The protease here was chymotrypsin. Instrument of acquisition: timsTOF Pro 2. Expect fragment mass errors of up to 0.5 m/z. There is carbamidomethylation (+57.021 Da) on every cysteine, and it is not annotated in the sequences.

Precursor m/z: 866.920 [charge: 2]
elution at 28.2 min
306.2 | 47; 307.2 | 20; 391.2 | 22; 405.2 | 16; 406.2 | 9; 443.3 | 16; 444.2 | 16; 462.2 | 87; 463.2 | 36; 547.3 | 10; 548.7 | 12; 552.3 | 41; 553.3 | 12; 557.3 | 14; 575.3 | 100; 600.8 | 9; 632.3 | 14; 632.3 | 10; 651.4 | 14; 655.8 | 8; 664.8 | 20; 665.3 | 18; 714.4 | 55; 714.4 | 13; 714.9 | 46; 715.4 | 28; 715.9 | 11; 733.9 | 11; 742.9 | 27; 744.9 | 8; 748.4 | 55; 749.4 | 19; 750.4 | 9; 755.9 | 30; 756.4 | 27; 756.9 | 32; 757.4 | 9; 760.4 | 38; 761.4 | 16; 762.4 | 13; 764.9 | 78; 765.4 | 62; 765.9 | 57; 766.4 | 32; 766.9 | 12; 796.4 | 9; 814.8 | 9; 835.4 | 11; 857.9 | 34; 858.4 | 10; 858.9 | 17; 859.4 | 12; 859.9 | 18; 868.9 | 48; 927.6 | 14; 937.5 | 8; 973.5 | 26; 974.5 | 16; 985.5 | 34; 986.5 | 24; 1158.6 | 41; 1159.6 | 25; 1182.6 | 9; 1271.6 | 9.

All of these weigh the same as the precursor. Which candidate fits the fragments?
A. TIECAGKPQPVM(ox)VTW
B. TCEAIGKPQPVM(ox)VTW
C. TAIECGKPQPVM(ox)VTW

Candidate B: TCEAIGKPQPVM(ox)VTW. Matching the b and y ions to the spectrum gives 14 for A, 17 for B and 14 for C.

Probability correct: 99%
Annotation: 575.3 b5+, 462.2 b4+, 764.9 b14++, 714.4 b13++, 748.4 y6+, 306.2 y2+, 552.3 y4+, 1158.6 y10+, 760.4 b7+, 463.2 b4+ M+1, 857.9 precursor-H2O++, 985.5 b9+, 973.5 y8+, 1159.6 y10+ M+1, 986.5 b9+ M+1, 391.2 b3+, 664.8 b12++, 749.4 y6+ M+1, 761.4 b7+ M+1, 405.2 y3+, 974.5 y8+ M+1, 651.4 y5+, 557.3 b5-H2O+, 632.3 b6+, 553.3 y4+ M+1, 859.4 y7-NH3+, 547.3 a5+, 1271.6 y11+